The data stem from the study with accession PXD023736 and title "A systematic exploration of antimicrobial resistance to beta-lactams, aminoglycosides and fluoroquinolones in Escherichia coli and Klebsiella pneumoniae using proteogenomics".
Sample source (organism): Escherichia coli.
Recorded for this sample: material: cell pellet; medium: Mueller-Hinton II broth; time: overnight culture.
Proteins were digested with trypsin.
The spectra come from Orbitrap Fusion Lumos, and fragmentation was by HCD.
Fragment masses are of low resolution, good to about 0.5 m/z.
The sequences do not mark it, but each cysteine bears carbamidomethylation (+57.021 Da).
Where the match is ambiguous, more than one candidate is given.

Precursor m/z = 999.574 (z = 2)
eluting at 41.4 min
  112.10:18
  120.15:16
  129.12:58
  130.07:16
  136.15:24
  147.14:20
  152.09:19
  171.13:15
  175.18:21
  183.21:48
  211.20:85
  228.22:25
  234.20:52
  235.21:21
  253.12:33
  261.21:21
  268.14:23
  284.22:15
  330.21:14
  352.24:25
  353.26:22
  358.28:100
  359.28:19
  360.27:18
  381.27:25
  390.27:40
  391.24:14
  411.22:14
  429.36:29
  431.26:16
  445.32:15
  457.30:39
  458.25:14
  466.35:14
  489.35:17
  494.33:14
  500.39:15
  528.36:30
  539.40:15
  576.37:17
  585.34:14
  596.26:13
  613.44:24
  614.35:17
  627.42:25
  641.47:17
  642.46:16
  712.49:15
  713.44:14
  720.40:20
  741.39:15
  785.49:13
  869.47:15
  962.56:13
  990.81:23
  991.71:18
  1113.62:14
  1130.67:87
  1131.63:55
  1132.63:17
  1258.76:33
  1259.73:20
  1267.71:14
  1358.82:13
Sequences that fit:
#1 LGLPLFVKPANQGSSVGVSK (0.99)
Modifications: none
Elemental formula: C91H152N24O26
Backbone bonds with an ion: 14 of 19
Protein: D-alanine--D-alanine ligase A (ddlA, P0A6J9)
Position in protein: 178-197
Protein's organism: Escherichia coli
Explained peaks:
1130.67 → y12
129.12 → y1-18
1131.63 → y12 iso1
234.20 → y2
390.27 → y4
1258.76 → y13
381.27 → b4
613.44 → a6
990.81 → p-18^2+
147.14 → y1
720.40 → y8
1259.73 → y13 iso1
576.37 → y6
489.35 → y5
641.47 → b6
120.15 → F immonium
712.49 → a7
171.13 → b2
284.22 → b3
1113.62 → y12-17
466.35 → a5
494.33 → b5
391.24 → y4 iso1
962.56 → y10